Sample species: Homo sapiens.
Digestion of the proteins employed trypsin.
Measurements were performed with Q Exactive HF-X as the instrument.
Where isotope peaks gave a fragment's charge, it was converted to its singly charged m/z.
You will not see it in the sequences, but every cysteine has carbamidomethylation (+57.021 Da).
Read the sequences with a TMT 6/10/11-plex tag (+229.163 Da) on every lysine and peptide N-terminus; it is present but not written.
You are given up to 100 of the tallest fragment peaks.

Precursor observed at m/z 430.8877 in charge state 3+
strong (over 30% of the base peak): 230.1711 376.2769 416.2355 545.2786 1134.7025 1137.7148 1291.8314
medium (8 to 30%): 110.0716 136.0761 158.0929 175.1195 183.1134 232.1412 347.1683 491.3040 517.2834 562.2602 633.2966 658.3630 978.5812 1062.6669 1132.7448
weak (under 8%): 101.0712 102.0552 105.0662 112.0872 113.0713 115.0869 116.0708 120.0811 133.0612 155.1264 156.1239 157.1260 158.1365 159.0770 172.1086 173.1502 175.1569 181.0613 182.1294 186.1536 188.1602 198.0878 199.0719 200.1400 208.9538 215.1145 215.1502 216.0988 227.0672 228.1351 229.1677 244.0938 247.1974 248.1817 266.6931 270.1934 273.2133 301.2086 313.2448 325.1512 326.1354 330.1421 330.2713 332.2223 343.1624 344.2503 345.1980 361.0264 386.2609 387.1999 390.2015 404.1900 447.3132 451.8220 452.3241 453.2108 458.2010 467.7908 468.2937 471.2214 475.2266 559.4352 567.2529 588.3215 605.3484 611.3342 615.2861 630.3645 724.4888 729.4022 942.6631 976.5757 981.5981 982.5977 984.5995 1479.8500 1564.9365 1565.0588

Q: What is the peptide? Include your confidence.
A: ADELASQDGR
Reliability: 99%

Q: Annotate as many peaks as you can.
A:
101.0712,Q immonium
102.0552,E immonium
112.0872,R-NH3 immonium
158.0929,y1-NH3+
175.1195,y1+
215.1145,y2-NH3+
230.1711,whole tag
232.1412,y2+
273.2133,a1+
301.2086,b1+
330.1421,y3-NH3+
347.1683,y3+
416.2355,b2+
458.2010,y4-NH3+
475.2266,y4+
517.2834,a3+
545.2786,b3+
562.2602,y5+
615.2861,y6-H2O+
630.3645,a4+
633.2966,y6+
658.3630,b4+
729.4022,b5+

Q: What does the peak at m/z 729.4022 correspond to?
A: m/z 729.4022 is due to b5+, that is, the first 5 residues (ADELA), charge 1+.